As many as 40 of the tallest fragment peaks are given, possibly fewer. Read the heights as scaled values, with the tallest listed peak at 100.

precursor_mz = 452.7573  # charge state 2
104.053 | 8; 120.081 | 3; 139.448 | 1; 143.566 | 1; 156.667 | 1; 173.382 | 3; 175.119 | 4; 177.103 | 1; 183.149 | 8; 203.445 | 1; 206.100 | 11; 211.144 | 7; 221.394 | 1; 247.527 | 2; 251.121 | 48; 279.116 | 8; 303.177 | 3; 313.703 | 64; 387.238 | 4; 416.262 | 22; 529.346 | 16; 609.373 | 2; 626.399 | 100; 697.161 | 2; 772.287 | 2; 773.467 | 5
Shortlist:
1) MFPLIQR - almost certain, 99%
Calculated mass: 903.5000 Da; Precursor mass error: +0.0 ppm; Matched intensity: 92%; Cleavages seen: 6 of 6; Protein match: 2-oxoisovalerate dehydrogenase subunit alpha (bkdA, A0A0D8FVA3); Precursor neutral mass: 903.500 Da
Marked peaks:
| m/z | ion |
|---|---|
| 626.399 | y5 |
| 313.703 | y5 2+ |
| 251.121 | a2 |
| 416.262 | y3 |
| 529.346 | y4 |
| 183.149 | int. PL-CO |
| 104.053 | immonium M |
| 279.116 | b2 |
| 211.144 | int. PL |
| 773.467 | y6 |
| 175.119 | y1 |
| 387.238 | y6 2+ |
| 120.081 | immonium F |
| 303.177 | y2 |
| 609.373 | y5-NH3 |

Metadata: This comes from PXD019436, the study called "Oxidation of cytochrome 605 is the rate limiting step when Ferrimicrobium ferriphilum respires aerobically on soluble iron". The analysed material came from Ferrimicrobium acidiphilum DSM 19497. Experimental condition: strain: DSM 19497; material: cells. Digestion enzyme: trypsin. Peptides were fragmented with HCD and the spectra were recorded on Orbitrap Fusion.